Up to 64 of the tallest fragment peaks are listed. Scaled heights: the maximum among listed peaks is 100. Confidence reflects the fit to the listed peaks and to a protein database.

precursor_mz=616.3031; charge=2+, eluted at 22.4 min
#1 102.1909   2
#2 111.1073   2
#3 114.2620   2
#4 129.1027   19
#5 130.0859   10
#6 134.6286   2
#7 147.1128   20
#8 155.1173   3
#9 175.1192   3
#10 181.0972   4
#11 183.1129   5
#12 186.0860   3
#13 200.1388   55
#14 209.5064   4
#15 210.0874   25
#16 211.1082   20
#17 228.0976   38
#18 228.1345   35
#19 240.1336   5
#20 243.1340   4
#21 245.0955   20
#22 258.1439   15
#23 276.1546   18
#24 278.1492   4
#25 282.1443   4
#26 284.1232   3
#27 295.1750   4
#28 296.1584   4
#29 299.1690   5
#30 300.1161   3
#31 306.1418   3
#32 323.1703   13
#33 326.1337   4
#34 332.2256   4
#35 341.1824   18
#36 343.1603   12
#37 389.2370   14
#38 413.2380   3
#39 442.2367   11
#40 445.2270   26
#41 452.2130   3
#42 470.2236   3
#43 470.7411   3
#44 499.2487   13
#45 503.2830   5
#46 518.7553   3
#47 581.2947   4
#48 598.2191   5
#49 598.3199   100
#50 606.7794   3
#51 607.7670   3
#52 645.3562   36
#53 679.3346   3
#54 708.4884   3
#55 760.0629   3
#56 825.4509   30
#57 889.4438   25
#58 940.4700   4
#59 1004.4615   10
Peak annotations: y1 +K = 147.1128; y3 +GK = 332.2256; y6 +PSE = 645.3562; y8 +PM(ox) = 889.4438; y8++ = 445.2270; y9 +D = 1004.4615; b2 +NL = 228.1345; b3 +D = 343.1603; y1-H2O = 129.1027; y1-NH3 = 130.0859; y8-CH4SO = 825.4509; y9-CH4SO = 940.4700; b2-NH3 = 211.1082; b3-NH3 = 326.1337; a2 = 200.1388; internal PSEGK = 499.2487
Possible peptides:
1. NLDPM(ox)PSEGKK	99%
Molecular formula: C51H86N14O19S
Monoisotopic mass: 1230.5914 Da
Precursor mass error: +0.2 ppm
Share of listed intensity explained: 45%
Bond coverage: 5 of 10
Source protein: Glucose-6-phosphate exchanger SLC37A4 (SLC37A4, O43826)
Position in protein: 198-208
Taxon: Homo sapiens
Measured neutral mass: 1230.592 Da

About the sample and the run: The material is from Homo sapiens. The digesting enzyme was trypsin. Data acquired on Q Exactive HF.